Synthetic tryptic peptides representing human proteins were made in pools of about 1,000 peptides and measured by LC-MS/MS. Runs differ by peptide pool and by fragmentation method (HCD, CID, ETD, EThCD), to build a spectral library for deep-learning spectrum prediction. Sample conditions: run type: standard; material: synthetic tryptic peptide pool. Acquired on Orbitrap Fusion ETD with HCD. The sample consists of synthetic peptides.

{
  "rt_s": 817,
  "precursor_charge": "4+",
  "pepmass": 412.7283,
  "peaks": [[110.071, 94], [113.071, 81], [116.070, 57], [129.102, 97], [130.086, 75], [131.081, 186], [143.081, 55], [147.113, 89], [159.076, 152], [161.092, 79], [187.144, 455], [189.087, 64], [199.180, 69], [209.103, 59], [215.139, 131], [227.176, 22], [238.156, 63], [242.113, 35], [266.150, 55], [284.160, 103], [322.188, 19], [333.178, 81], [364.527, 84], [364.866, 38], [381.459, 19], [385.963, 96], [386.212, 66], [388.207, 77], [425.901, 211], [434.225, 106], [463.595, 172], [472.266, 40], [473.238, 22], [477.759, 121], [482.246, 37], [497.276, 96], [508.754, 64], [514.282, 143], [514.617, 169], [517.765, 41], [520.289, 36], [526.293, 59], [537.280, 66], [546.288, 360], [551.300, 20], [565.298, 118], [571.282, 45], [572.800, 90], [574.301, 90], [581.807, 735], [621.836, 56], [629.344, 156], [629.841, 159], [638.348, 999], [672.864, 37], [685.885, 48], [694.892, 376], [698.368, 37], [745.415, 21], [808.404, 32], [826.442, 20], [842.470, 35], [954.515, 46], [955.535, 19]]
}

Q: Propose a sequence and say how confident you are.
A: ASTLLAHQRVHTGEK [secure, 99%]

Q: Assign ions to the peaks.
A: 110.071: Imm-H; 129.102: y1-H2O+; 130.086: y1-NH3+; 131.081: a2+; 147.113: y1+; 159.076: b2+; 161.092: internal-ST-CO; 187.144: internal-TL-CO; 189.087: internal-ST; 199.180: internal-LL-CO; 209.103: y4-NH3++; 215.139: internal-TL; 227.176: internal-LL; 242.113: b3-H2O+; 322.188: internal-LAH; 333.178: y3+; 364.527: y9+++; 364.866: y9+++ isotope; 388.207: y10+++; 425.901: y11+++; 434.225: y4+; 463.595: y12+++; 477.759: y8++; 497.276: y13+++; 526.293: y14+++; 537.280: y9-H2O++; 546.288: y9++; 571.282: y5+; 572.800: y10-H2O++; 581.807: y10++; 629.344: y11-H2O++; 629.841: y11-NH3++; 638.348: y11++; 685.885: y12-H2O++; 694.892: y12++; 745.415: y13++; 954.515: y8+

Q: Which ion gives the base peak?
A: What appears at m/z 638.348 is y11++, namely the last 11 residues (LAHQRVHTGEK), charge 2+.

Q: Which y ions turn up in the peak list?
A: y1, y3, y4, y5, y8, y9, y10, y11, y12, y13 and y14.

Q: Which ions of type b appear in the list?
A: b2.